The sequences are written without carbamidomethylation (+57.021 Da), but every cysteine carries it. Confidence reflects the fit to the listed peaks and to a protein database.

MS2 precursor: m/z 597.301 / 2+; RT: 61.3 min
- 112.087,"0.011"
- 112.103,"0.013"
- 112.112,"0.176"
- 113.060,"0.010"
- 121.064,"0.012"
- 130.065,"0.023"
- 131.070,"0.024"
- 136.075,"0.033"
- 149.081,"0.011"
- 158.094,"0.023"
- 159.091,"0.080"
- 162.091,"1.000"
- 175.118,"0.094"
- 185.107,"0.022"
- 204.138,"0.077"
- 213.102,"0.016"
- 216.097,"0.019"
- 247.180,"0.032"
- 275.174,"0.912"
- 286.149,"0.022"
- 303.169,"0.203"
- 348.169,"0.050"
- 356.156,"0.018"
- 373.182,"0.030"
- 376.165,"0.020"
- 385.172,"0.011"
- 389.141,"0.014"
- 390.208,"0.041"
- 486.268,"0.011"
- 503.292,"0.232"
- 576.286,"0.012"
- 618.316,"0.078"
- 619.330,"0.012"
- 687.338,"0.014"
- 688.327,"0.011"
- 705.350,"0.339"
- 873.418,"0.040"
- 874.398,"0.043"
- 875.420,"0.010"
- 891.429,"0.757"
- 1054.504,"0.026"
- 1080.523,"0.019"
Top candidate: [Delta:H(2)C(2)]-IYWSDLSQR (probable)
Share of listed intensity explained: 69% | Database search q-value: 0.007 | Organism: Homo sapiens
What each peak is:
m/z 112.09: Imm-R-NH3
m/z 112.11: a1
m/z 136.08: Imm-Y
m/z 158.09: y1-NH3
m/z 159.09: Imm-W
m/z 175.12: y1
m/z 216.10: int SQ
m/z 275.17: a2
m/z 286.15: y2-NH3
m/z 303.17: b2
m/z 373.18: y3-NH3
m/z 390.21: y3
m/z 486.27: y4-NH3
m/z 503.29: y4
m/z 576.29: b4
m/z 618.32: y5
m/z 687.34: y6-H2O
m/z 688.33: y6-NH3
m/z 705.35: y6
m/z 873.42: b7-H2O
m/z 874.40: y7-NH3
m/z 891.43: b7

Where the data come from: This sample is of Homo sapiens origin. Conditions of this sample: material: cultured cells incubated with human plasma; treatment: human plasma and biotin (TurboID proximity labeling); extract: streptavidin pull-down of biotinylated proteins. Proteolysis: trypsin. Tandem mass spectra were obtained on Q Exactive by means of HCD fragmentation.